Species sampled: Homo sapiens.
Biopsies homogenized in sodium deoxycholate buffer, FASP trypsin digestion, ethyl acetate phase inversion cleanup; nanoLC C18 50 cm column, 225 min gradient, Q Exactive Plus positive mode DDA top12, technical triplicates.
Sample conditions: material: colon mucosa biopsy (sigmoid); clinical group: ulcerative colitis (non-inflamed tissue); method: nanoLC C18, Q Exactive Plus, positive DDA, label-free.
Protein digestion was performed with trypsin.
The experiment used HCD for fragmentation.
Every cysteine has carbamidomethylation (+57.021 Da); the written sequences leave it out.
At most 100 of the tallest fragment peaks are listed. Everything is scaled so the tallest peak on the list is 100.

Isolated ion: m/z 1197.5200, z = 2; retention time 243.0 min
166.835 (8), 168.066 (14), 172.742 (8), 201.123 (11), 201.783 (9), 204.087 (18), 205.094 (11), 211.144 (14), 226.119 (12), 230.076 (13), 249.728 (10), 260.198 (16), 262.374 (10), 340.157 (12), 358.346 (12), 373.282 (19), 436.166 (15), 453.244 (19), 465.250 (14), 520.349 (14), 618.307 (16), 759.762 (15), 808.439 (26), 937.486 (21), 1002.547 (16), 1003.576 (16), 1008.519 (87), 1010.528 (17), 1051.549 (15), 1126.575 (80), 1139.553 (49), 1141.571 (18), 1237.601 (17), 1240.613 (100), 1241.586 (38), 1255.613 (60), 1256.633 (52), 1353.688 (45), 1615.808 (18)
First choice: GFDDN[+0.9840]NDDFLTMAECQFIIK
Certainty: 50%
Also possible: GFDDNN[+0.9840]DDFLTMAECQFIIK (40%); GFDDNNDDFLTMAECQFIIK isolated at M+1 (5%)
Source protein: Anoctamin-10 (ANO10, Q9NW15) | Location: 110-129
Assignments, assuming the first: {"y10": 1240.613, "y8": 1008.519, "y9": 1139.553, "y11": 1353.688, "y6": 808.439, "y7": 937.486, "y3": 373.282, "y13": 1615.808, "y2": 260.198, "int(CQF)": 436.166, "y4": 520.349, "int(N[+0.9840]N)": 230.076, "b2": 205.094}